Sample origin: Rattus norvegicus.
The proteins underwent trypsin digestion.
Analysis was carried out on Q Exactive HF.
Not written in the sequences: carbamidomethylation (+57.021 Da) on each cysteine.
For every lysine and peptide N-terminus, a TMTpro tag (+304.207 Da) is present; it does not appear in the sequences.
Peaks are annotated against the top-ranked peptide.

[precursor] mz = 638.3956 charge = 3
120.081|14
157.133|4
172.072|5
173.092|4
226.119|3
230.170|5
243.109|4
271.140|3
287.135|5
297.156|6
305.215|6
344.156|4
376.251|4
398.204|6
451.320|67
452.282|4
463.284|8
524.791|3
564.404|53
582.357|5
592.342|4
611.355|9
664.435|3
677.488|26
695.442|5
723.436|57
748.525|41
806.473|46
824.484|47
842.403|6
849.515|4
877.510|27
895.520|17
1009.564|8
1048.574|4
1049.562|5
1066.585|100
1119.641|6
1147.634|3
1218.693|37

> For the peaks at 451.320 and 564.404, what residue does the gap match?
The interval measures 113.084 and matches leucine or isoleucine (L/I), residue mass 113.084.

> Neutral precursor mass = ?
First m/z − 1.00728, then × 3: 1912.165 Da.

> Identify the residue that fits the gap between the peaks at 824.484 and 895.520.
The gap comes to 71.036. The residue that fits is alanine (A), residue mass 71.037.

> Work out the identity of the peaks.
451.32 [y1] | 564.40 [y2] | 677.49 [y3] | 748.53 [y4] | 376.25 [b1] | 463.28 [b2] | 723.44 [b4] | 824.48 [b5] | 895.52 [b6] | 1009.56 [b7] | 1066.59 [b8] | 592.34 [b3-H2O] | 806.47 [b5-H2O] | 877.51 [b6-H2O] | 1048.57 [b8-H2O] | 1049.56 [b8-NH3] | 1147.63 [b9-H2O] | 582.36 [a3] | 695.44 [a4] | 172.07 [int. NG] | 173.09 [int. TA] | 243.11 [int. ANG] | 271.14 [int. NGV] | 287.14 [int. TAN] | 344.16 [int. TANG] | 120.08 [F immonium] | 305.22 [cleaved tag]

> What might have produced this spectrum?
#1 ASFITANGVALLK, probability 0.99